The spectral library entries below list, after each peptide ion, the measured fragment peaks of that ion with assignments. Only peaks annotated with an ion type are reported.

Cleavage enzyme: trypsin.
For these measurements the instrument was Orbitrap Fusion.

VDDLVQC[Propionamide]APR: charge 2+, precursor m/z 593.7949
175.1185 769 y(1)
187.1079 124 a(2)
215.1019 173 b(2)
272.1699 481 y(2)
330.1290 801 b(3)
343.2068 91 y(3)
344.1451 191 internal-DDL
517.2542 399 y(4)
645.3148 999 y(5)
744.3783 851 y(6)
972.4929 171 y(8)
1087.5142 393 y(9)
Confidence: 0.90